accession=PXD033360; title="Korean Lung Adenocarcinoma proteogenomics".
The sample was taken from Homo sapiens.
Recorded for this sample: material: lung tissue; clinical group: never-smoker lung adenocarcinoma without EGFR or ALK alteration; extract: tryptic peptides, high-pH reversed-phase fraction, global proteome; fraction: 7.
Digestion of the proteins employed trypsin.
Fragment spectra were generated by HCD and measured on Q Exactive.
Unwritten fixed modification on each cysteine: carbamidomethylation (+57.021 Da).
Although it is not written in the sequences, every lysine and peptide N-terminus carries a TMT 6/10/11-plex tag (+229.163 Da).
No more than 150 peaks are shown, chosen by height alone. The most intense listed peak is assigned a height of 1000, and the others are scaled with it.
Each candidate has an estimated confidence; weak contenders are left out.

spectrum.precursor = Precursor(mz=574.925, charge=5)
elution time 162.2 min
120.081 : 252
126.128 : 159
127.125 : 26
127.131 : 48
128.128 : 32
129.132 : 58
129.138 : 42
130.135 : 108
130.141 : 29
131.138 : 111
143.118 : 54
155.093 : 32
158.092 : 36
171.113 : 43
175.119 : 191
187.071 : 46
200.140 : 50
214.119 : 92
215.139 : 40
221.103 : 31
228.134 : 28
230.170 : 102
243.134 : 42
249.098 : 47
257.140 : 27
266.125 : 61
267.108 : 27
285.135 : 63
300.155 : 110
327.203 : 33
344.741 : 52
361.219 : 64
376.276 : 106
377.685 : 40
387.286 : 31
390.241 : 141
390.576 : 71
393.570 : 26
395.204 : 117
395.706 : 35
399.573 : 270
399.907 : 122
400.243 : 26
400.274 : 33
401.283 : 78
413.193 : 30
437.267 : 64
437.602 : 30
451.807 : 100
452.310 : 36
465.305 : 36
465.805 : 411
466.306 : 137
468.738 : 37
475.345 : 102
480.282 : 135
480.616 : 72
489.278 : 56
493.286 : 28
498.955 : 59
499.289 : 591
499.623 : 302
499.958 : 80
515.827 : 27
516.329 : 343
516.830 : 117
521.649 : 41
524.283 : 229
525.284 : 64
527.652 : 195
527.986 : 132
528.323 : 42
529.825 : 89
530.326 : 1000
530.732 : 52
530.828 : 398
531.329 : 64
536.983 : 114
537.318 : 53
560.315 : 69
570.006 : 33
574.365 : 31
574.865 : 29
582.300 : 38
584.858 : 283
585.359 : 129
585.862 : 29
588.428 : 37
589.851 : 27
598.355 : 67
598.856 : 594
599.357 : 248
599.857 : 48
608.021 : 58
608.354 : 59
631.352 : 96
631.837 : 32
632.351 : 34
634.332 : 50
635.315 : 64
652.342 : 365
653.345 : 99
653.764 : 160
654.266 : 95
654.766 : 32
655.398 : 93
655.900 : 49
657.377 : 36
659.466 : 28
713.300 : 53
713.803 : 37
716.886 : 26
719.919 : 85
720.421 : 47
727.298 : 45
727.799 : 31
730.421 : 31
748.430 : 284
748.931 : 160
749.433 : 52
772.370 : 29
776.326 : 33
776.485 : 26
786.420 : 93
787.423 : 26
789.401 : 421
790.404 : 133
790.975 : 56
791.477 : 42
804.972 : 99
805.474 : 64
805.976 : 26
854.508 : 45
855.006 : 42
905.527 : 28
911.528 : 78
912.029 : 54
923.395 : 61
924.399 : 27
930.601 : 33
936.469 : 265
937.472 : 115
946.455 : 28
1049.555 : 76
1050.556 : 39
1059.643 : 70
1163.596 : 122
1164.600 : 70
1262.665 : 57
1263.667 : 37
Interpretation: TKLEEHLEGIVNIFHQYSVR, firm
Mods: only the fixed ones | Formula: C125[13C]8H210N32[15N]2O36 | Calculated monoisotopic mass: 2869.5856 Da | Matched intensity: 75% | Backbone bonds with an ion: 17 of 19 | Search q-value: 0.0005 | Source protein: Protein S100-A12 (S100A12, P80511) | Protein's organism: Homo sapiens
Fragment annotation:
120.08,immonium F
126.13,tag reporter
127.13,tag reporter
127.13,tag reporter
128.13,tag reporter
129.13,tag reporter
129.14,tag reporter
130.14,tag reporter
130.14,tag reporter
131.14,tag reporter
143.12,GI-CO internal
158.09,y1-NH3
171.11,GI internal
175.12,y1
187.07,EG internal
200.14,NI-CO internal
214.12,VN internal
215.14,LE-CO internal
228.13,NI internal
230.17,whole tag
243.13,LE internal
249.10,EH-H2O internal
257.14,FH-CO internal
266.13,HQ internal
267.11,EH internal
285.14,FH internal
300.16,LEG internal
327.20,IVN internal
344.74,b2^2
361.22,y3
395.20,y6^2
395.71,y6^2 13C
399.57,b6^3
399.91,b6^3 13C
400.24,b6^3 13C2
401.28,b3^2
413.19,FHQ internal
437.27,b7^3
437.60,b7^3 13C
465.81,b4^2
466.31,b4^2 13C
468.74,y7^2
480.28,b8^3
480.62,b8^3 13C
499.29,b9^3
499.62,b9^3 13C
499.96,b9^3 13C2
524.28,y4
525.28,y4 13C
530.33,b5^2
530.83,b5^2 13C
531.33,b5^2 13C2
536.98,b10^3
537.32,b10^3 13C
570.01,b11^3
582.30,y9^2
589.85,b6-H2O^2
598.86,b6^2
599.36,b6^2 13C
599.86,b6^2 13C2
608.02,b12^3
608.35,b12^3 13C
631.84,y10^2
634.33,y5-H2O
635.32,y5-NH3
652.34,y5
653.35,y5 13C
655.40,b7^2
655.90,b7^2 13C
716.89,y12^2
719.92,b8^2
720.42,b8^2 13C
748.43,b9^2
748.93,b9^2 13C
749.43,b9^2 13C2
772.37,y6-NH3
789.40,y6
790.40,y6 13C
804.97,b10^2
805.47,b10^2 13C
805.98,b10^2 13C2
854.51,b11^2
855.01,b11^2 13C
911.53,b12^2
912.03,b12^2 13C
930.60,b4
936.47,y7
937.47,y7 13C
1049.56,y8
1050.56,y8 13C
1059.64,b5
1163.60,y9
1164.60,y9 13C
1262.67,y10
1263.67,y10 13C